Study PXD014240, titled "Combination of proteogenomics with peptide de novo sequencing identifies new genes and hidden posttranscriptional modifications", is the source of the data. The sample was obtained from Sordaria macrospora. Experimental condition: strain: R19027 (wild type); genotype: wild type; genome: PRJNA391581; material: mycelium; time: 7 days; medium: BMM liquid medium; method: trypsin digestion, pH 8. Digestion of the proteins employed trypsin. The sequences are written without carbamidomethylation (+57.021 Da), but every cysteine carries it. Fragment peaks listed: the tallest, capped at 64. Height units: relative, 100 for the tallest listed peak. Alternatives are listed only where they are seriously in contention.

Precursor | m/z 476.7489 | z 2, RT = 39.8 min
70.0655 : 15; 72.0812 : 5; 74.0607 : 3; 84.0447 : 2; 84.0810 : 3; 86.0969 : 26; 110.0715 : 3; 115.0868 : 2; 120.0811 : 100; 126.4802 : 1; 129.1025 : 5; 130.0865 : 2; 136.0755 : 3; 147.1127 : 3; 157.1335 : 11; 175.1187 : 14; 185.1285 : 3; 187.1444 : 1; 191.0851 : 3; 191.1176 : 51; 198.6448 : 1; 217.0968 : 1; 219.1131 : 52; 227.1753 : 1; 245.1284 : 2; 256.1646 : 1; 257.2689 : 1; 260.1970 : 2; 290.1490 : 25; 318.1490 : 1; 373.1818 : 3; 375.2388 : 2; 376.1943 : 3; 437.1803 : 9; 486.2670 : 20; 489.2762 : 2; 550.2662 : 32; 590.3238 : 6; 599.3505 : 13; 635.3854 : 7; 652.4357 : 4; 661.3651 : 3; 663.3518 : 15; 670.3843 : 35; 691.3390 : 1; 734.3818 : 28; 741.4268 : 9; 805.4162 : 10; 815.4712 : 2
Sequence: FAAILM(ox)DR (confidence 99%)
Elemental formula: C42H69N11O12S | Mass error: -1.6 ppm | From protein: Inosine/uridine-preferring nucleoside hydrolase domain-containing protein (SMACR_02814, A0A8S8ZXS2)
Annotated peaks:
175.12 y1
437.18 y3
550.27 y4
734.38 y6
805.42 y7
219.11 b2
290.15 b3
663.35 b6
373.18 y3-CH4SO
486.27 y4-CH4SO
599.35 y5-CH4SO
670.38 y6-CH4SO
741.43 y7-CH4SO
191.12 a2
157.13 int AI-CO
185.13 int AI
227.18 int IL
256.16 int AAI
86.10 imm(L/I)
120.08 imm(F)